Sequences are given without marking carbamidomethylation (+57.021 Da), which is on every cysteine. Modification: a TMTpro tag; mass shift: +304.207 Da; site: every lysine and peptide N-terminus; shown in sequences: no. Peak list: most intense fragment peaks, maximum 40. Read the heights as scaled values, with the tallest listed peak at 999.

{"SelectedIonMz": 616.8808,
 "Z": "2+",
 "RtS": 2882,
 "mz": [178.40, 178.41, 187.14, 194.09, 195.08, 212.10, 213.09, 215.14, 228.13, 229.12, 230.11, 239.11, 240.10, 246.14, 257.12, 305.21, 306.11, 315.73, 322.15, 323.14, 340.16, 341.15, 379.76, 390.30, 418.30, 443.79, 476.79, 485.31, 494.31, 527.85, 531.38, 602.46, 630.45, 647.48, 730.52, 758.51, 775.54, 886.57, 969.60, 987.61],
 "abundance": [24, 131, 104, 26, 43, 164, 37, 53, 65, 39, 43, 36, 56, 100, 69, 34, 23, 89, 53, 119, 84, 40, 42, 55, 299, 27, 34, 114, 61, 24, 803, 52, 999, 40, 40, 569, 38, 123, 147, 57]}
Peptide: ILVQQTLN (very high)
Chemical formula: C49[13C]7H98N12[15N]2O16
Calculated mass: 1231.7461 Da
Precursor error: +0.8 ppm
Explained intensity: 77%
Backbone bonds with an ion: 6 of 7
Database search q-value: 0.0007
Protein: Cytoskeleton-associated protein 5 (CKAP5, Q14008)
Protein positions: 915-922
Organism: Homo sapiens
Measured neutral mass: 1231.747 Da
Peptide ends: one end was not made by the enzyme
Residues whose order the peaks leave open: L7-N8
What each peak is: 246.14 (y2); 418.30 (b1); 531.38 (b2); 630.45 (b3); 758.51 (b4); 886.57 (b5); 987.61 (b6); 228.13 (y2-18); 229.12 (y2-17); 969.60 (b6-18); 390.30 (a1); 602.46 (a3); 730.52 (a4); 187.14 (TL-28 internal); 212.10 (QT-18 internal); 215.14 (TL internal); 230.11 (QT internal); 257.12 (QQ internal); 305.21 (intact tag)

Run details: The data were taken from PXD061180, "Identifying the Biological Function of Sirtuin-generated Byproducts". The origin of the sample is Homo sapiens. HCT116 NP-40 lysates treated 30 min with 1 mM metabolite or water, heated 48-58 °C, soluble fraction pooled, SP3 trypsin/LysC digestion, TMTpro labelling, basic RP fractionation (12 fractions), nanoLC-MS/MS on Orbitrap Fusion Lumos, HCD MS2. The sample: strain: HCT116; material: cell lysate; extract: soluble fraction after 48-58 °C heat gradient; multiplexed treatments: water control, O-acetyl-ADP-ribose, ADP-ribose, nicotinamide, NAD, AMP (1 mM each). The protein sample was treated with trypsin for digestion. How were the spectra acquired? On Orbitrap Fusion Lumos, using HCD.